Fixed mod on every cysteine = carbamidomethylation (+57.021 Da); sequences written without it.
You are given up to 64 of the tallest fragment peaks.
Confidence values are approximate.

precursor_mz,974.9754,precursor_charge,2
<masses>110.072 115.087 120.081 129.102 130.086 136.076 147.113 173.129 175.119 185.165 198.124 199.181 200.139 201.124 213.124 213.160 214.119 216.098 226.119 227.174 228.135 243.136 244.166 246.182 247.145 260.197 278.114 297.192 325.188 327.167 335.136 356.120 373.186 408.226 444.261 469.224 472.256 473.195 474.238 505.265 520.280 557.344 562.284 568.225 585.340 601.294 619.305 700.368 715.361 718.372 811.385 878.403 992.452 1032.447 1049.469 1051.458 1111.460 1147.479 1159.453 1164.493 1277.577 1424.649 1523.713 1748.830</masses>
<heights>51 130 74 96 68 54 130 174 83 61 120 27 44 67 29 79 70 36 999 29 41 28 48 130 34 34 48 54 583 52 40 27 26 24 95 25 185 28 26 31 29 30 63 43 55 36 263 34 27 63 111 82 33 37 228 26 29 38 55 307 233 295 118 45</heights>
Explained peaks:
226.12 PQ internal
325.19 VPQ internal
1164.49 y12
1424.65 y14
619.31 y7
1277.58 y13
1049.47 y11
472.26 PQVF internal
173.13 a2
147.11 y1
246.18 y2
198.12 PQ-CO internal
1523.71 y15
129.10 y1-H2O
878.40 y9
120.08 F immonium
214.12 VGG internal
130.09 y1-NH3
201.12 b2
718.37 y8
562.28 y6
585.34 PQVFI internal
1748.83 y17
200.14 QV-CO internal
228.14 QV internal
1147.48 y12-NH3
1032.45 y11-NH3
601.29 y7-H2O
700.37 y8-H2O
247.15 VF internal
992.45 y10
505.27 y5
408.23 b4-H2O
Putative peptide: TVPQVFIN[Deamidated]GNCVGGGSDVK
P(correct): 0.99
Chemical formula: C83H133N23O29S | Calculated monoisotopic mass: 1947.9360 Da | Precursor error: +0.1 ppm | Share of listed intensity explained: 77% | Backbone bonds with an ion: 14 of 18 | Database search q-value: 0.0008 | Protein match: Glutaredoxin-2, mitochondrial (LOC118272111, A0A2H1WWC3) | Precursor neutral mass: 1947.936 Da | Order not fixed by the main ion series: T1-V2, P3-Q4, G15-D17

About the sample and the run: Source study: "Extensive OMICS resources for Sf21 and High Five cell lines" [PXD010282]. The study covers Spodoptera frugiperda and Trichoplusia ni. The sample: strain: Sf21; material: cells; extract: tryptic peptides, high pH reversed-phase prefractionated; method: MaxQuant Andromeda peak list, HCD FTMS. The proteins were cleaved with trypsin. Note that fragments of known charge are reported as if singly charged.